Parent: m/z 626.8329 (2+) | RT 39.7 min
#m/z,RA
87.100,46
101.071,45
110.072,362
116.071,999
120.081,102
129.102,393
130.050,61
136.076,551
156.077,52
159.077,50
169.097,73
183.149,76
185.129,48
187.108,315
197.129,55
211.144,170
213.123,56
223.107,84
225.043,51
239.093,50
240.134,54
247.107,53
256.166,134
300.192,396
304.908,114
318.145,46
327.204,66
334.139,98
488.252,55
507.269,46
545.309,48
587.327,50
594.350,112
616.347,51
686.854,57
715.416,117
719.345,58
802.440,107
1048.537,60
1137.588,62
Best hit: KPYGVAVSYTAP (prob. 0.99)
Modified residues: none; Error: +1.0 ppm; Explained intensity: 46%; Bond coverage: 6 of 11; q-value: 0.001; Protein match: Uncharacterized protein (HERILL_LOCUS5702, A0A7R8UKU2); Position in protein: 19-30; Protein's organism: Hermetia illucens; Measured neutral mass: 1251.651 Da
Fragment ions: 116.071 [y1]; 187.108 [y2]; 545.309 [b5]; 616.347 [b6]; 715.416 [b7]; 802.440 [b8]; 1137.588 [b11]; 169.097 [y2-H2O]; 318.145 [internal-PYG]; 327.204 [internal-GVAV]; 488.252 [internal-PYGVA]; 136.076 [immonium Y]

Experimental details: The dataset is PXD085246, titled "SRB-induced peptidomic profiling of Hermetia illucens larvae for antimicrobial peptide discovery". The sample under study is from Hermetia illucens. Whole larvae collected 24 h after injection were ground in liquid nitrogen and lysed in 8 M urea with protease inhibitor, sonicated and centrifuged; peptides were collected by ultrafiltration and analysed by EASY-nLC 1200 nanoLC-MS/MS on a Q Exactive HF-X. Sample conditions: material: whole larvae; time: fifth-instar larvae, 24 h after challenge; treatment: untreated control; extract: 8 M urea lysate, ultrafiltration filtrate (peptides). No protease was added before measurement. MS instrument: Q Exactive HF-X | fragmentation: HCD.